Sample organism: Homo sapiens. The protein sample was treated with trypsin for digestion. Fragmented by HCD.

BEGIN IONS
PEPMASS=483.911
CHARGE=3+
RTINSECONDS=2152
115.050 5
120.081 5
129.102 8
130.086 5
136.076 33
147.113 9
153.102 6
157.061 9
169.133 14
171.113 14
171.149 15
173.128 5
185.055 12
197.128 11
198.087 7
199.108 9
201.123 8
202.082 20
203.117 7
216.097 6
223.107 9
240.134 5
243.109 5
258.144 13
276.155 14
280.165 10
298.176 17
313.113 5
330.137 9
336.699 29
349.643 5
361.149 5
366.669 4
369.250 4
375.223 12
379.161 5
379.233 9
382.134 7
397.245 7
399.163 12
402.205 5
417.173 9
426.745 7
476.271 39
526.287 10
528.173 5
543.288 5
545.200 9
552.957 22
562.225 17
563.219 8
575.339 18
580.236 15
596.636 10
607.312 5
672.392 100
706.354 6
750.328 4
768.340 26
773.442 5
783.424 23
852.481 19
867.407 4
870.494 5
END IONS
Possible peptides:
* SNQSYPTPVTVEK | secure, 99%
Share of listed intensity explained: 71% | Neutral mass: 1448.711 Da
Annotation:
129.102 y1-18
130.086 y1-17
136.076 imm(Y)
147.113 y1
169.133 int(PV-28)
171.113 int(PT-28)
173.128 int(VT-28)
185.055 b2-17
197.128 int(PV)
198.087 int(QS-18)
199.108 int(PT)
201.123 int(VT)
202.082 b2
216.097 int(QS)
243.109 int(NQ)
258.144 y2-18
276.155 y2
280.165 int(TPV-18)
298.176 int(TPV)
313.113 b3-17
330.137 b3
336.699 y6^2+
361.149 int(QSY-18)
375.223 y3
379.161 int(QSY)
397.245 int(PVTV)
399.163 b4-18
417.173 b4
426.745 y8-18^2+
476.271 y4
526.287 int(PVTVE)
562.225 b5-18
575.339 y5
580.236 b5
672.392 y6
773.442 y7
852.481 y8-18
870.494 y8